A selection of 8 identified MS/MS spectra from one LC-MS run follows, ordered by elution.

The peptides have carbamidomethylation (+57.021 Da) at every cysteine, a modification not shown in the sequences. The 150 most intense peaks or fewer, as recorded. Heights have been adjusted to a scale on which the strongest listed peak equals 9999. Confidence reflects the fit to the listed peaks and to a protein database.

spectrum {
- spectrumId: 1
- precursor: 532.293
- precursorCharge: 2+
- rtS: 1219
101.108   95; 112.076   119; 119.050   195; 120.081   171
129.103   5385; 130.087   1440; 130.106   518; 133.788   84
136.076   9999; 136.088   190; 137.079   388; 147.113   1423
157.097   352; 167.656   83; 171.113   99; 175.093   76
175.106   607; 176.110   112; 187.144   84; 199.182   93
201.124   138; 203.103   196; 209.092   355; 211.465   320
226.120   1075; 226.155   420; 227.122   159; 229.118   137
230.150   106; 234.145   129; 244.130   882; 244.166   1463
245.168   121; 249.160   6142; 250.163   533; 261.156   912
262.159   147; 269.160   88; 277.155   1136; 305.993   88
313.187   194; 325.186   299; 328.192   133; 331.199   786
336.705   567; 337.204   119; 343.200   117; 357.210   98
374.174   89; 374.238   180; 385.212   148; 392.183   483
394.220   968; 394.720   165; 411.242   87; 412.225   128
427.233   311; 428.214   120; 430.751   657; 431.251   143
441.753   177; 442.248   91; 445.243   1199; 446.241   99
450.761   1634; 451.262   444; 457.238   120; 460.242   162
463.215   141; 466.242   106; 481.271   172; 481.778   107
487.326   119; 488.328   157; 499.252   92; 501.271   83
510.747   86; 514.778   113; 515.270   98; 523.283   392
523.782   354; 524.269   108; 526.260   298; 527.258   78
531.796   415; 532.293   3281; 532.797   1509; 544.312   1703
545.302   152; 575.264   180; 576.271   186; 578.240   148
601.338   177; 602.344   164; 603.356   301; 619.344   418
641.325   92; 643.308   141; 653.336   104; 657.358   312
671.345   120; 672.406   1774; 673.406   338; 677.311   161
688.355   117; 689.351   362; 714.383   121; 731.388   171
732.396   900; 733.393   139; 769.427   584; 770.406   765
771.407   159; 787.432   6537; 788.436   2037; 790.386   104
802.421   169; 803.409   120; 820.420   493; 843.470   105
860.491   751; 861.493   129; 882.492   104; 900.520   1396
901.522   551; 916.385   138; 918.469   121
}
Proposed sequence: YLDKVNSPK
Probability: 99%
Lower-ranked matches: none
Molecular formula: C48H78N12O15 | Explained intensity: 80%
Annotation:
| m/z | ion |
|---|---|
| 147.113 | y1 |
| 244.166 | y2 |
| 331.199 | y3 |
| 445.243 | y4 |
| 544.312 | y5 |
| 672.406 | y6 |
| 336.705 | y6++ |
| 787.432 | y7 |
| 394.220 | y7++ |
| 900.520 | y8 |
| 450.761 | y8++ |
| 277.155 | b2 |
| 392.183 | b3 |
| 619.344 | b5 |
| 820.420 | b7 |
| 129.103 | y1-H2O |
| 130.087 | y1-NH3 |
| 226.155 | y2-H2O |
| 313.187 | y3-H2O |
| 427.233 | y4-H2O |
| 428.214 | y4-NH3 |
| 328.192 | y6-NH3++ |
| 769.427 | y7-H2O |
| 770.406 | y7-NH3 |
| 385.212 | y7-H2O++ |
| 441.753 | y8-H2O++ |
| 442.248 | y8-NH3++ |
| 374.174 | b3-H2O |
| 601.338 | b5-H2O |
| 249.160 | a2 |
| 523.283 | prec-H2O++ |
| 532.293 | prec++ |
| 201.124 | int(LD-CO) |
| 229.118 | int(LD) |
| 244.130 | int(DK) |
| 343.200 | int(DKV) |
| 457.238 | int(DKVN) |
| 101.108 | K immonium |
| 136.076 | Y immonium |
| 130.106 | y1-H2O M+1 |
| 137.079 | Y immonium M+1 |
| 245.168 | y2 M+1 |
| 250.163 | a2 M+1 |
| 337.204 | y6++ M+1 |
| 394.720 | y7++ M+1 |
| 451.262 | y8++ M+1 |
| 523.782 | prec-H2O++ M+1 |
| 532.797 | prec++ M+1 |
| 673.406 | y6 M+1 |
| 771.407 | y7-NH3 M+1 |
| 788.436 | y7 M+1 |
| 901.522 | y8 M+1 |

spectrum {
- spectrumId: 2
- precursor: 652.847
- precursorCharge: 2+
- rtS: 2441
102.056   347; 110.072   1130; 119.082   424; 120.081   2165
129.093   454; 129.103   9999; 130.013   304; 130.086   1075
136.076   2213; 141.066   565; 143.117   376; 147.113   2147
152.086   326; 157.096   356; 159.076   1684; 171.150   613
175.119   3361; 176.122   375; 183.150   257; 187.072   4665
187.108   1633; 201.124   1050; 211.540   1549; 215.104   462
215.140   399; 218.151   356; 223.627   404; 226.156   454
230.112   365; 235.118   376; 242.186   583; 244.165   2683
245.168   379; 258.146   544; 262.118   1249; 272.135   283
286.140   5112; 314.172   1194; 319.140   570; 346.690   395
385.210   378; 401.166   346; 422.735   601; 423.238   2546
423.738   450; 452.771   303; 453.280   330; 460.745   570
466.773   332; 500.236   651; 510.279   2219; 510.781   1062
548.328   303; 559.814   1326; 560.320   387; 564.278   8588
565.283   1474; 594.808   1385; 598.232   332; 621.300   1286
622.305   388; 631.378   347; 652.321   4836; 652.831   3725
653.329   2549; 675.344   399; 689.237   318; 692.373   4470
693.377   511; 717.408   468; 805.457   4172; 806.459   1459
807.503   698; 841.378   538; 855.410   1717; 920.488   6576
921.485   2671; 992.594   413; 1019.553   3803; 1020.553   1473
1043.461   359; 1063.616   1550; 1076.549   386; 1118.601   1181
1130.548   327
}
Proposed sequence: GEVVDIKPYER
Probability: 99%
Lower-ranked matches: none
Molecular formula: C58H93N15O19 | Explained intensity: 53%
Annotation:
| m/z | ion |
|---|---|
| 175.119 | y1 |
| 564.278 | y4 |
| 692.373 | y5 |
| 346.690 | y5++ |
| 805.457 | y6 |
| 920.488 | y7 |
| 460.745 | y7++ |
| 1019.553 | y8 |
| 510.279 | y8++ |
| 559.814 | y9++ |
| 187.072 | b2 |
| 286.140 | b3 |
| 385.210 | b4 |
| 500.236 | b5 |
| 675.344 | y5-NH3 |
| 159.076 | a2 |
| 258.146 | a3 |
| 187.108 | int(VD-CO) |
| 215.104 | int(VD) |
| 226.156 | int(KP) |
| 242.186 | int(IK) |
| 314.172 | int(VVD) |
| 102.056 | E immonium |
| 136.076 | Y immonium |
| 176.122 | y1 M+1 |
| 510.781 | y8++ M+1 |
| 560.320 | y9++ M+1 |
| 565.283 | y4 M+1 |
| 693.377 | y5 M+1 |
| 806.459 | y6 M+1 |
| 921.485 | y7 M+1 |
| 1020.553 | y8 M+1 |

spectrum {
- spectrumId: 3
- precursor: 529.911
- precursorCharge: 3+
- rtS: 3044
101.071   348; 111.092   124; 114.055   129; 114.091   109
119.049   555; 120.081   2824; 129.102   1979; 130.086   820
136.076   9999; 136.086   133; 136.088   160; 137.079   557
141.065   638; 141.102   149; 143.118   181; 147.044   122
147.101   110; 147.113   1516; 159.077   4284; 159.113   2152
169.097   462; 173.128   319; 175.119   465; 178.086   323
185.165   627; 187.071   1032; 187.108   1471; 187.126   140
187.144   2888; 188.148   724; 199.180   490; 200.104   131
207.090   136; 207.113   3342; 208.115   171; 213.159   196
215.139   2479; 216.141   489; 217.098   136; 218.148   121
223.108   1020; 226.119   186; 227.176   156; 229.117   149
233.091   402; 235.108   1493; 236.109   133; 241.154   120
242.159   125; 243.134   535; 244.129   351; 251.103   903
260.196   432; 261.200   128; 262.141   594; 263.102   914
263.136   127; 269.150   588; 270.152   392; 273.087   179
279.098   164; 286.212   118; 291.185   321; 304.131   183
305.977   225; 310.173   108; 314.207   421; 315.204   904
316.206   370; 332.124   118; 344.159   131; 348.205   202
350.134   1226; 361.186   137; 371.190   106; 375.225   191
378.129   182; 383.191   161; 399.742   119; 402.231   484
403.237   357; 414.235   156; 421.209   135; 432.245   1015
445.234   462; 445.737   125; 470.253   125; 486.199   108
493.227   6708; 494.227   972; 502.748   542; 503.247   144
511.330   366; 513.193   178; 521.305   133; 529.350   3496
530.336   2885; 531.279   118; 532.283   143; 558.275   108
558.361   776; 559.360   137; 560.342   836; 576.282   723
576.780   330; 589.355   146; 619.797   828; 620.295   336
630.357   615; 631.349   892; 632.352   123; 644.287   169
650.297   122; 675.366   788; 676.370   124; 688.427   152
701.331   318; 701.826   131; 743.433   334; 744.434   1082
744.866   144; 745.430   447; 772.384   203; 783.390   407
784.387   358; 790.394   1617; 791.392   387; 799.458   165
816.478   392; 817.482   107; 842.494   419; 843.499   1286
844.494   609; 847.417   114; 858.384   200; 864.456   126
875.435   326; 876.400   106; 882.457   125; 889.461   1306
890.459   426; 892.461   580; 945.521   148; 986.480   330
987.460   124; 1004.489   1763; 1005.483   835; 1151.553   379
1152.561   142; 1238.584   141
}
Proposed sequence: DAYSFDVDDKGLDK
Probability: 99%
Lower-ranked matches: none
Molecular formula: C69H102N16O27 | Explained intensity: 48%
Annotation:
| m/z | ion |
|---|---|
| 147.113 | y1 |
| 262.141 | y2 |
| 375.225 | y3 |
| 432.245 | y4 |
| 560.342 | y5 |
| 675.366 | y6 |
| 790.394 | y7 |
| 889.461 | y8 |
| 445.234 | y8++ |
| 1004.489 | y9 |
| 502.748 | y9++ |
| 1151.553 | y10 |
| 576.282 | y10++ |
| 1238.584 | y11 |
| 619.797 | y11++ |
| 701.331 | y12++ |
| 187.071 | b2 |
| 350.134 | b3 |
| 129.102 | y1-H2O |
| 130.086 | y1-NH3 |
| 244.129 | y2-H2O |
| 414.235 | y4-H2O |
| 772.384 | y7-H2O |
| 986.480 | y9-H2O |
| 987.460 | y9-NH3 |
| 332.124 | b3-H2O |
| 159.077 | a2 |
| 207.113 | int(AY-CO) |
| 223.108 | int(YS-CO) |
| 229.117 | int(LD) |
| 233.091 | int(YS-H2O) |
| 235.108 | int(AY) |
| 251.103 | int(YS) |
| 263.102 | int(FD) |
| 120.081 | F immonium |
| 136.076 | Y immonium |
| 137.079 | Y immonium M+1 |
| 208.115 | int(AY-CO) M+1 |
| 236.109 | int(AY) M+1 |
| 445.737 | y8++ M+1 |
| 503.247 | y9++ M+1 |
| 576.780 | y10++ M+1 |
| 620.295 | y11++ M+1 |
| 676.370 | y6 M+1 |
| 791.392 | y7 M+1 |
| 890.459 | y8 M+1 |
| 1152.561 | y10 M+1 |

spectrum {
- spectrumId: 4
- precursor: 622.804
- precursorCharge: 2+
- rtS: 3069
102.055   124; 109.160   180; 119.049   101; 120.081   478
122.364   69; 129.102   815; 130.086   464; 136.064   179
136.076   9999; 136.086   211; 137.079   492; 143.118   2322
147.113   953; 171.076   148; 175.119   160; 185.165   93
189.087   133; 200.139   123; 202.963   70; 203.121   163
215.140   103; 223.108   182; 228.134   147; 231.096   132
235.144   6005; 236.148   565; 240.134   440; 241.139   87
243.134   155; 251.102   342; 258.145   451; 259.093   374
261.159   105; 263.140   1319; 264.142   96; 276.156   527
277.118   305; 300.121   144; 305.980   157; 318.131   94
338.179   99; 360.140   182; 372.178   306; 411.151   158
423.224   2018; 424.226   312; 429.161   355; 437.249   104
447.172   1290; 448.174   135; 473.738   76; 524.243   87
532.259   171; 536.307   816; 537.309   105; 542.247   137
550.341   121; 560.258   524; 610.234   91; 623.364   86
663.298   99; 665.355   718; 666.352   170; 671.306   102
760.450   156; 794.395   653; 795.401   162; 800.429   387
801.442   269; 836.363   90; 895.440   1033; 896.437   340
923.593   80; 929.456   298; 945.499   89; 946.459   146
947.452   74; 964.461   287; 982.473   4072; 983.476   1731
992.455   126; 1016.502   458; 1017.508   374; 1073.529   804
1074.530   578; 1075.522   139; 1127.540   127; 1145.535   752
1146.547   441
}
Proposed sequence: VYSTEEIFEK
Probability: 99%
Lower-ranked matches: none
Molecular formula: C57H85N11O20 | Explained intensity: 78%
Annotation:
| m/z | ion |
|---|---|
| 147.113 | y1 |
| 276.156 | y2 |
| 423.224 | y3 |
| 536.307 | y4 |
| 665.355 | y5 |
| 794.395 | y6 |
| 895.440 | y7 |
| 982.473 | y8 |
| 1145.535 | y9 |
| 263.140 | b2 |
| 129.102 | y1-H2O |
| 130.086 | y1-NH3 |
| 258.145 | y2-H2O |
| 964.461 | y8-H2O |
| 235.144 | a2 |
| 171.076 | int(ST-H2O) |
| 189.087 | int(ST) |
| 215.140 | int(EI-CO) |
| 223.108 | int(YS-CO) |
| 231.096 | int(TE) |
| 243.134 | int(EI) |
| 251.102 | int(YS) |
| 259.093 | int(EE) |
| 261.159 | int(IF) |
| 277.118 | int(FE) |
| 300.121 | int(STE-H2O) |
| 318.131 | int(STE) |
| 360.140 | int(TEE) |
| 372.178 | int(EEI) |
| 447.172 | int(STEE) |
| 102.055 | E immonium |
| 120.081 | F immonium |
| 136.076 | Y immonium |
| 137.079 | Y immonium M+1 |
| 236.148 | a2 M+1 |
| 264.142 | b2 M+1 |
| 424.226 | y3 M+1 |
| 448.174 | int(STEE) M+1 |
| 537.309 | y4 M+1 |
| 795.401 | y6 M+1 |
| 896.437 | y7 M+1 |
| 983.476 | y8 M+1 |
| 1146.547 | y9 M+1 |

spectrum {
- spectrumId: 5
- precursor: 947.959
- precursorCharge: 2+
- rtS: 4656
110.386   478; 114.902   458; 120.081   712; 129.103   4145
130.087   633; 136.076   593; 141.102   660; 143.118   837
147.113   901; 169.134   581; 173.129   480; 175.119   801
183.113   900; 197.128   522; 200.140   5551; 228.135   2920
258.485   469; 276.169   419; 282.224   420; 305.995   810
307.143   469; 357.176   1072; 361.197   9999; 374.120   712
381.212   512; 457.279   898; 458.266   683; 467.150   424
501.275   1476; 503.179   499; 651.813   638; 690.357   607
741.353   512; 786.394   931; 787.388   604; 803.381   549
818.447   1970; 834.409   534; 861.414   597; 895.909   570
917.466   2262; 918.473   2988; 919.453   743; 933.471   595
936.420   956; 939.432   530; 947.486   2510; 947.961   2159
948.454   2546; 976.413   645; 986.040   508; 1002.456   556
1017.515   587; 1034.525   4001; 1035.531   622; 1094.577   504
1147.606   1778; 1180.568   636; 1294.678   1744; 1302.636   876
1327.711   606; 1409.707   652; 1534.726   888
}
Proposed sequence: NIEEDFITDKTLDWR
Probability: 99%
Lower-ranked matches: none
Molecular formula: C84H127N21O29 | Explained intensity: 48%
Annotation:
| m/z | ion |
|---|---|
| 175.119 | y1 |
| 361.197 | y2 |
| 690.357 | y5 |
| 818.447 | y6 |
| 933.471 | y7 |
| 1034.525 | y8 |
| 1147.606 | y9 |
| 1294.678 | y10 |
| 1409.707 | y11 |
| 834.409 | y13++ |
| 228.135 | b2 |
| 357.176 | b3 |
| 1534.726 | b13 |
| 200.140 | a2 |
| 947.961 | prec++ |
| 374.120 | int(EED) |
| 120.081 | F immonium |
| 1035.531 | y8 M+1 |

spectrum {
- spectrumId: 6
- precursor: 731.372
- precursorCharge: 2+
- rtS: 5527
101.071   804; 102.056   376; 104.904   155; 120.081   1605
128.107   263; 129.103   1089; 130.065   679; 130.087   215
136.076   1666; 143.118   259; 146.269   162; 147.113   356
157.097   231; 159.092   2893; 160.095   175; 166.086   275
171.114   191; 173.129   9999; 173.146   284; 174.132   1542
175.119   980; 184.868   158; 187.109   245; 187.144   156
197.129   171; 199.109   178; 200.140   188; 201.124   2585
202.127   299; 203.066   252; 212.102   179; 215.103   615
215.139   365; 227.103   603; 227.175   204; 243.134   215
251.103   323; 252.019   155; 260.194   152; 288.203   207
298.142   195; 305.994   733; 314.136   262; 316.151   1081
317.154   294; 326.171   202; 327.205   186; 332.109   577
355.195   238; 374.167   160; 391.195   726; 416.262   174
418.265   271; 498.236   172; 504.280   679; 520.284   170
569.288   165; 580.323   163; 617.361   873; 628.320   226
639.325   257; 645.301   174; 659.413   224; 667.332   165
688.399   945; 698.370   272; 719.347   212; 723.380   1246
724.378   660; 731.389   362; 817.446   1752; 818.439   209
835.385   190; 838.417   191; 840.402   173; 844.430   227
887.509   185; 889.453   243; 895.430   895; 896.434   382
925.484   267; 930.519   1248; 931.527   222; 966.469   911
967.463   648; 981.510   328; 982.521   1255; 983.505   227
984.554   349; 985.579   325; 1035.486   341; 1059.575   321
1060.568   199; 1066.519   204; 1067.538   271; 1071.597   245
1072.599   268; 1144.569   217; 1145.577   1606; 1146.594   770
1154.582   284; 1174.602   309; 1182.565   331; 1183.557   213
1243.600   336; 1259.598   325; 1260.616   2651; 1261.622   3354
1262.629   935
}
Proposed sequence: SISDELEAIISER
Probability: 99%
Lower-ranked matches: none
Molecular formula: C61H104N16O25 | Explained intensity: 46%
Annotation:
| m/z | ion |
|---|---|
| 175.119 | y1 |
| 391.195 | y3 |
| 504.280 | y4 |
| 617.361 | y5 |
| 688.399 | y6 |
| 817.446 | y7 |
| 930.519 | y8 |
| 1059.575 | y9 |
| 1174.602 | y10 |
| 1261.622 | y11 |
| 201.124 | b2 |
| 645.301 | b6 |
| 374.167 | y3-NH3 |
| 1243.600 | y11-H2O |
| 173.129 | a2 |
| 203.066 | int(SD) |
| 215.139 | int(EL-CO) |
| 227.175 | int(II) |
| 243.134 | int(EL) |
| 298.142 | int(ISD-H2O) |
| 316.151 | int(ISD) |
| 332.109 | int(SDE) |
| 102.056 | E immonium |
| 174.132 | a2 M+1 |
| 202.127 | b2 M+1 |
| 317.154 | int(ISD) M+1 |
| 931.527 | y8 M+1 |
| 1262.629 | y11 M+1 |

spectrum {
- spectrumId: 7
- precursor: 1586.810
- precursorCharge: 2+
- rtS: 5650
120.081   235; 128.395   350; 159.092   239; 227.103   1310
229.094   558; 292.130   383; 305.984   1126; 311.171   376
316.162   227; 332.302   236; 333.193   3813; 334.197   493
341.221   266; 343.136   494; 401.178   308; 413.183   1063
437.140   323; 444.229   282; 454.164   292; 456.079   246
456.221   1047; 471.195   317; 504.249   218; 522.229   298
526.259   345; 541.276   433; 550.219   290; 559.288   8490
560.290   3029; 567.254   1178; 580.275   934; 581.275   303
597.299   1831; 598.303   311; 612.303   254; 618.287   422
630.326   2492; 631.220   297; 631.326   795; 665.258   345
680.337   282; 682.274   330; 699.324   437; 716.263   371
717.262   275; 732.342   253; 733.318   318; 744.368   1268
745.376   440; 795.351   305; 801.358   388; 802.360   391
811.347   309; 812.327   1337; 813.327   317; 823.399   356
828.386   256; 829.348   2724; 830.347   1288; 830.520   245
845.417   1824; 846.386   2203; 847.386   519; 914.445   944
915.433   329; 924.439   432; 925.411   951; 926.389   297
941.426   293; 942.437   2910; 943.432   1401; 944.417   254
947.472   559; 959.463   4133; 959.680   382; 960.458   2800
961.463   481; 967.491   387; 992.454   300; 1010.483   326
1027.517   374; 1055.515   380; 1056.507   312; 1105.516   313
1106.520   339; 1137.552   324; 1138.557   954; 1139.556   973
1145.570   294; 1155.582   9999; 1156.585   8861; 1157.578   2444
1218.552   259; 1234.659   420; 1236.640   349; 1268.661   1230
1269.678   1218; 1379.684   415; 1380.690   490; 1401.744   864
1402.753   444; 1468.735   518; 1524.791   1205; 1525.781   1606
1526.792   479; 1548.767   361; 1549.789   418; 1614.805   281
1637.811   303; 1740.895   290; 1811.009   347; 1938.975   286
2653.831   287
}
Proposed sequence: IFDQNNNILYQATLGAQIPVNTNAPEWK
Probability: 90%
Lower-ranked matches: none
Molecular formula: C143H218N38O44 | Explained intensity: 73%
Annotation:
| m/z | ion |
|---|---|
| 333.193 | y2 |
| 559.288 | y4 |
| 630.326 | y5 |
| 744.368 | y6 |
| 845.417 | y7 |
| 1155.582 | y10 |
| 1268.661 | y11 |
| 1524.791 | y14 |
| 504.249 | b4 |
| 618.287 | b5 |
| 732.342 | b6 |
| 846.386 | b7 |
| 959.463 | b8 |
| 316.162 | y2-NH3 |
| 444.229 | y3-H2O |
| 541.276 | y4-H2O |
| 828.386 | y7-NH3 |
| 1138.557 | y10-NH3 |
| 1379.684 | y12-NH3 |
| 829.348 | b7-NH3 |
| 942.437 | b8-NH3 |
| 1055.515 | b9-NH3 |
| 227.103 | int(PE) |
| 229.094 | int(NN) |
| 292.130 | int(YQ) |
| 311.171 | int(PVN) |
| 341.221 | int(NIL) |
| 343.136 | int(NNN) |
| 401.178 | int(NTNA) |
| 413.183 | int(PEW) |
| 456.221 | int(NNNI) |
| 471.195 | int(QNNN) |
| 597.299 | int(PVNTNA) |
| 120.081 | F immonium |
| 159.092 | W immonium |
| 334.197 | y2 M+1 |
| 560.290 | y4 M+1 |
| 598.303 | int(PVNTNA) M+1 |
| 631.326 | y5 M+1 |
| 745.376 | y6 M+1 |
| 830.347 | b7-NH3 M+1 |
| 847.386 | b7 M+1 |
| 943.432 | b8-NH3 M+1 |
| 960.458 | b8 M+1 |
| 961.463 | b8 M+2 |
| 1139.556 | y10-NH3 M+1 |
| 1156.585 | y10 M+1 |
| 1157.578 | y10 M+2 |
| 1380.690 | y12-NH3 M+1 |

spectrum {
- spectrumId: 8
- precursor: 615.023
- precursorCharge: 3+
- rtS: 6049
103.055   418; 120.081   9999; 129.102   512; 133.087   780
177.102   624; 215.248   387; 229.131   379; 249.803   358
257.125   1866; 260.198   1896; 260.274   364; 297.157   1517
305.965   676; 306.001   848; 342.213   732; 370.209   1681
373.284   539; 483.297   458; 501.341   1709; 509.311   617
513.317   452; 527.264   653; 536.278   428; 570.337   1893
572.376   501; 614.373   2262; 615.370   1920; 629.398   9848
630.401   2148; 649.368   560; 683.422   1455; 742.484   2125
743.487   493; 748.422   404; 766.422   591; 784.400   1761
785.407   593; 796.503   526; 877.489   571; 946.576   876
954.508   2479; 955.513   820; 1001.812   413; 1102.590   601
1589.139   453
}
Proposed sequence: MPAQVLSGIGFLGAGAILK
Probability: 99%
Lower-ranked matches: none
Molecular formula: C85H143N21O22S | Explained intensity: 67%
Annotation:
| m/z | ion |
|---|---|
| 260.198 | y2 |
| 373.284 | y3 |
| 501.341 | y5 |
| 572.376 | y6 |
| 629.398 | y7 |
| 742.484 | y8 |
| 946.576 | y10 |
| 527.264 | b5 |
| 784.400 | b8 |
| 954.508 | b10 |
| 129.102 | y1-H2O |
| 257.125 | int(GAGA) |
| 297.157 | int(PAQ) |
| 509.311 | int(PAQVL) |
| 120.081 | F immonium |
| 630.401 | y7 M+1 |
| 743.487 | y8 M+1 |
| 785.407 | b8 M+1 |
| 955.513 | b10 M+1 |

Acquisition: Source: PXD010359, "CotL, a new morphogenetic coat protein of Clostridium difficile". Sample: Clostridioides difficile 630. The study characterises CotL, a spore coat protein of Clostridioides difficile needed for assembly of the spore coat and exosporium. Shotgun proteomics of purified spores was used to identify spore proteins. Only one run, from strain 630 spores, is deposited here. Spore protein pellets in 8 M urea/100 mM NH4HCO3, sonicated, reduced (TCEP), alkylated (iodoacetamide), digested with Lys-C then trypsin, C18 desalted; nLC-1000 coupled to Q Exactive HF, DDA. Conditions of this sample: strain: 630; material: spores; extract: total spore proteins, urea 8 M. Peptides were generated by digestion with trypsin. Setup: Q Exactive HF, HCD.